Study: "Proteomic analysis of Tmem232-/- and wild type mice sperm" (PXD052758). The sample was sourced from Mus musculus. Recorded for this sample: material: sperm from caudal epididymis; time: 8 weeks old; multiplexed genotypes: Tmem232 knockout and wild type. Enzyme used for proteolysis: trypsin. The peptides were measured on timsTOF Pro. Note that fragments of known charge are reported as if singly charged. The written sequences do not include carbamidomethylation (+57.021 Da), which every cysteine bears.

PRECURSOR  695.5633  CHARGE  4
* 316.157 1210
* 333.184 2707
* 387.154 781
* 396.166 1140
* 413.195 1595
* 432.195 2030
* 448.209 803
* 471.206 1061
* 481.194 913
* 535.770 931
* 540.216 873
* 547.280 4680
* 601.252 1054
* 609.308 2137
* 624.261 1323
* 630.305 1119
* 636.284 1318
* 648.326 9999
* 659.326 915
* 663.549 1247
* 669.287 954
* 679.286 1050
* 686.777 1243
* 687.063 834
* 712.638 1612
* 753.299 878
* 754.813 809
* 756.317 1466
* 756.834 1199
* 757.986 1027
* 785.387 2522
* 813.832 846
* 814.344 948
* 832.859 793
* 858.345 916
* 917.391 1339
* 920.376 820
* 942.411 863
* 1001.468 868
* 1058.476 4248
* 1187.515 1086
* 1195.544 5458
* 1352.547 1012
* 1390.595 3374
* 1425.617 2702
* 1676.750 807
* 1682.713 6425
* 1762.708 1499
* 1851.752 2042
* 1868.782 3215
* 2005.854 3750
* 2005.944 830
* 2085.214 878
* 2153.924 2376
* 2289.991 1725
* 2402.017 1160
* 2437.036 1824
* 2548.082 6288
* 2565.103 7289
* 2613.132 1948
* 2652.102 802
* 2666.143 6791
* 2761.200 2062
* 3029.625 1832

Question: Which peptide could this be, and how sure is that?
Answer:
* LTQFHFHWGNSNDHGSEHTVDGTR | very high

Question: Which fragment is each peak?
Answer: y_3 = 333.184, y_4 = 448.209, y_5 = 547.280, y_6 = 648.326, y_7 = 785.387, y_9 = 1001.468, y_10 = 1058.476, y_11 = 1195.544, y_14++ = 756.317, y_16 = 1682.713, y_17 = 1868.782, y_18 = 2005.854, y_18+++ = 669.287, y_20 = 2289.991, y_21 = 2437.036, y_22 = 2565.103, y_23 = 2666.143, y_3-NH3 = 316.157, y_16-H2O++ = 832.859, y_17-NH3 = 1851.752, y_22-NH3 = 2548.082, b_5-H2O = 609.308

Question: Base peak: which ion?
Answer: Assignment for m/z 648.326: y_6, i.e. the last 6 residues (TVDGTR), charge 1+.

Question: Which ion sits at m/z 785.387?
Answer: Ion: y_7. m/z: 785.387. Corresponds to the last 7 residues (HTVDGTR), charge 1+.

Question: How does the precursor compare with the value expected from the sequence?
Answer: Compared with the calculated m/z (695.5644), the error amounts to -1.5 ppm.